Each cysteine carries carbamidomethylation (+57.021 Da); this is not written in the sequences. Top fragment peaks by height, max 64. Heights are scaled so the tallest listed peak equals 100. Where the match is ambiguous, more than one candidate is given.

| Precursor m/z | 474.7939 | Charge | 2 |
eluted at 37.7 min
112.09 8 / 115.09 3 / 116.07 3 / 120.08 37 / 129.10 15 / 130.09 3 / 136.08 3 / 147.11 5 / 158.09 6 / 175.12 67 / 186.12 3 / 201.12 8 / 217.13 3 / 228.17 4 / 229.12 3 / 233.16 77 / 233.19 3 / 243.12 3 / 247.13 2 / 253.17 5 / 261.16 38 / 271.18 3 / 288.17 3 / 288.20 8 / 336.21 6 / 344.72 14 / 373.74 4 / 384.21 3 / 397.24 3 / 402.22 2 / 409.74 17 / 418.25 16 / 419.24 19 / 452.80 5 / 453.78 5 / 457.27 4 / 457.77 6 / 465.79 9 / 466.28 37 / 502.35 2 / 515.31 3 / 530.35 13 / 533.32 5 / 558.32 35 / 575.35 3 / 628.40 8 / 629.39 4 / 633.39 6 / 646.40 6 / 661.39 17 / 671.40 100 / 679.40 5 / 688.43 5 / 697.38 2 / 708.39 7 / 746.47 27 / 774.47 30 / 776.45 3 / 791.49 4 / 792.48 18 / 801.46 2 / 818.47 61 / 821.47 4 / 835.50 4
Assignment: LFIRMLR
How sure: almost certain
PTMs: none
Calculated monoisotopic mass: 947.5739 Da
Explained intensity: 80%
Bond coverage: 6 of 6
Neutral mass: 947.573 Da
Stretches of unproven order: none
Peak labels: 671.40 (y(5)-NH3), 233.16 (a(2)), 175.12 (y(1)), 818.47 (y(6)-NH3), 261.16 (b(2)), 466.28 (p-NH3++), 120.08 (Imm-F), 558.32 (y(4)-NH3), 774.47 (b(6)), 746.47 (a(6)), 419.24 (y(3)), 409.74 (y(6)-NH3++), 661.39 (b(5)), 418.25 (y(6)++), 344.72 (y(5)++), 530.35 (b(4)), 465.79 (p-H2O++), 112.09 (Imm-R-NH3), 288.20 (y(2)), 336.21 (y(5)-NH3++), 633.39 (a(5)), 158.09 (y(1)-NH3), 688.43 (y(5)), 835.50 (y(6)), 575.35 (y(4)), 271.18 (y(2)-NH3), 288.17 (y(4)++), 402.22 (y(3)-NH3), 502.35 (a(4))

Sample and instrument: Recorded for this sample: run type: standard. The spectra were recorded with HCD fragmentation. The sample consists of synthetic peptides.